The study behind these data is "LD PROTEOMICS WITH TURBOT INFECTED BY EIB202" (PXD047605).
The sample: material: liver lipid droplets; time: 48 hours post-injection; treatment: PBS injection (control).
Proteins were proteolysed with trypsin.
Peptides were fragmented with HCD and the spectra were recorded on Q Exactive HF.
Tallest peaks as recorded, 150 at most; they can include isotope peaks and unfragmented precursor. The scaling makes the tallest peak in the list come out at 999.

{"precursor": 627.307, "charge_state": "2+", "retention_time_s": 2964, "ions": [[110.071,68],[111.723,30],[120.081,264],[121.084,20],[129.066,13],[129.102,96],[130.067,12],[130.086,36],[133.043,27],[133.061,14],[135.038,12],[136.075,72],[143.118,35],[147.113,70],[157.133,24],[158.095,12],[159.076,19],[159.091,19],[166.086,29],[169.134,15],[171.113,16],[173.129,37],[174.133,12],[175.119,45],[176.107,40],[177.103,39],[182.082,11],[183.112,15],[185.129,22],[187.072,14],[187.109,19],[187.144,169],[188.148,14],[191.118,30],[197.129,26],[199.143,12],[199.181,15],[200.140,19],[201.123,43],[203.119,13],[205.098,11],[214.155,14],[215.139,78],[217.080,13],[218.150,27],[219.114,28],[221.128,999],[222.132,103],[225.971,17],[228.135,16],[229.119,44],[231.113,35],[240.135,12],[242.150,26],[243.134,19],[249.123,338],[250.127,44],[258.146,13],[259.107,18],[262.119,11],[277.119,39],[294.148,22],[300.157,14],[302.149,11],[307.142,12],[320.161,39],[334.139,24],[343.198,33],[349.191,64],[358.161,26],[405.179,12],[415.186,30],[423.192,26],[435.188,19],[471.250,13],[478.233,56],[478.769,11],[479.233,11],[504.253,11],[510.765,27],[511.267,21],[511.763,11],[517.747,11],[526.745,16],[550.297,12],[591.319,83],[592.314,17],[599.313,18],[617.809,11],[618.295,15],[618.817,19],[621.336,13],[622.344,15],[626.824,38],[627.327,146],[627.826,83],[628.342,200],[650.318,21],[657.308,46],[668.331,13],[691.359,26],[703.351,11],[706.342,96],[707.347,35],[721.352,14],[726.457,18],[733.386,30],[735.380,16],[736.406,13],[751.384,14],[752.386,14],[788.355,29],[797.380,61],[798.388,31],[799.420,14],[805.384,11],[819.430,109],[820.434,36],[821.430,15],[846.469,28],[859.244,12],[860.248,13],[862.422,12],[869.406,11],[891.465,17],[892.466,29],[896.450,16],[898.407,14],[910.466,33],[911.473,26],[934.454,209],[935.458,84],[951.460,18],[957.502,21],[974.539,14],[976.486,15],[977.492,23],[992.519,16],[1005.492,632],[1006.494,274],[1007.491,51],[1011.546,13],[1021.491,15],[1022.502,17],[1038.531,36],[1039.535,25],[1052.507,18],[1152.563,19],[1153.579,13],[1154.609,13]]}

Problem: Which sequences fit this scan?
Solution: TFADLDLEMAK - 99%

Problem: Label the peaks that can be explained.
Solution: 120.081 is imm. F | 121.084 is imm. F isotope | 129.102 is y1-18 | 130.086 is y1-17 | 147.113 is y1 | 159.076 is AD-28 internal | 187.072 is AD internal | 191.118 is FA-28 internal | 200.140 is y2-18 | 201.123 is y2-17 | 215.139 is LE-28 internal | 218.150 is y2 | 219.114 is FA internal | 221.128 is a2 | 222.132 is a2 isotope | 229.119 is DL internal | 231.113 is b2-18 | 243.134 is LE internal | 249.123 is b2 | 250.127 is b2 isotope | 300.157 is ADL internal | 302.149 is b3-18 | 320.161 is b3 | 334.139 is FAD internal | 349.191 is y3 | 358.161 is DLE internal | 415.186 is ADLD internal | 435.188 is b4 | 478.233 is y4 | 479.233 is y4 isotope | 591.319 is y5 | 706.342 is y6 | 707.347 is y6 isotope | 819.430 is y7 | 820.434 is y7 isotope | 821.430 is y7 2nd isotope | 934.454 is y8 | 935.458 is y8 isotope | 1005.492 is y9 | 1006.494 is y9 isotope | 1007.491 is y9 2nd isotope | 1152.563 is y10

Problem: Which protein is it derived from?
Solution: Uncharacterized protein (F2P81_020739, A0A6A4S3U6), residues 641 to 651; it is shared, with other genes numbering 2.

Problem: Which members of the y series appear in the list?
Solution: y1, y2, y3, y4, y5, y6, y7, y8, y9 and y10.